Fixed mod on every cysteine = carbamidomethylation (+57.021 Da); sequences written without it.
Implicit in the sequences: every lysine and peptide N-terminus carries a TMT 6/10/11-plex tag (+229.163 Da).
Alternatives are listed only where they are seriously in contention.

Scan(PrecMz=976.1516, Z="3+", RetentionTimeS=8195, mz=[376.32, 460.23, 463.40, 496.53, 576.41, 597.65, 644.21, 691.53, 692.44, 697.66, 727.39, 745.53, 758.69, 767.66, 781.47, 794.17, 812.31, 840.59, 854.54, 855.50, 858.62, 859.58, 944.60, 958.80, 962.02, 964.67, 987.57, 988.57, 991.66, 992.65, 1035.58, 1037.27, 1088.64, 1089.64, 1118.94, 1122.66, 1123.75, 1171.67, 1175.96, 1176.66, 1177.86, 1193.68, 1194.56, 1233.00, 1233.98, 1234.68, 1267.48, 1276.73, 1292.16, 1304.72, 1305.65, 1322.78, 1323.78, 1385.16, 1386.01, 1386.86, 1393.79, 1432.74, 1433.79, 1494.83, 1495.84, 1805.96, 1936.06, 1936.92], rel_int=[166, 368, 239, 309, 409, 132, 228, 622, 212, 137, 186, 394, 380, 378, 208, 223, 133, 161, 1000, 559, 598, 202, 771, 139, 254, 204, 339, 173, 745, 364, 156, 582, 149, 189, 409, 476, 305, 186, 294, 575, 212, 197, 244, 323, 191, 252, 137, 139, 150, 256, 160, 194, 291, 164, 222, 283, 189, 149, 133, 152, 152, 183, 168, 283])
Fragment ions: 376.32: y1 | 463.40: y2 | 576.41: y3 | 691.53: y4 | 854.54: y5 | 991.66: y6 | 496.53: y6++ | 1122.66: y7 | 1193.68: y8 | 597.65: y8++ | 1322.78: y9 | 1393.79: y10 | 697.66: y10++ | 1494.83: y11 | 812.31: y12++ | 460.23: b2 | 745.53: b5 | 987.57: b7 | 1088.64: b8 | 1304.72: b10 | 1432.74: b11 | 767.66: b12++ | 1936.06: b16 | 1037.27: b17++ | 1118.94: b18++ | 1175.96: b19++ | 1233.00: b20++ | 727.39: b5-H2O | 840.59: b6-H2O | 758.69: b12-H2O++ | 794.17: b13-H2O++ | 858.62: b6 or b14-H2O++ | 692.44: y4 isotope | 855.50: y5 isotope | 988.57: b7 isotope | 992.65: y6 isotope | 1123.75: y7 isotope | 1305.65: b10 isotope | 1433.79: b11 isotope | 1495.84: y11 isotope
Candidate: DDIATIETSEQTAEAMHYDISK (very strong)
Modified residues: only the fixed ones
Molecular formula: C119[13C]8H202N28[15N]2O46S
Error: +0.4 ppm
Explained intensity: 68%
Backbone bonds with an ion: 16 of 21
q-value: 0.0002
From protein: Little elongation complex subunit 2 (ICE2, Q659A1)
Species: Homo sapiens

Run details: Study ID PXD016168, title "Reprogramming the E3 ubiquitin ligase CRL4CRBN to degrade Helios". The sample comes from Homo sapiens. Urea lysis, reduction/alkylation, methanol/chloroform precipitation, LysC/trypsin digestion, TMT 11-plex labelling, high-pH reversed-phase fractionation into 24 pooled fractions; nanoLC 190 min gradient on Orbitrap Fusion Lumos. The sample: run type: fraction series; strain: Jurkat; material: cells; health: T-cell acute lymphoblastic leukemia cell line; time: 4 hours; tmt channels: vehicle (DMSO) x3, ALV1 1 µM, ALV2 1 µM; fraction: 18. The proteins underwent trypsin digestion. Instrument: Orbitrap Fusion Lumos; fragmentation: CID. Fragment masses are of low resolution, good to about 0.5 m/z.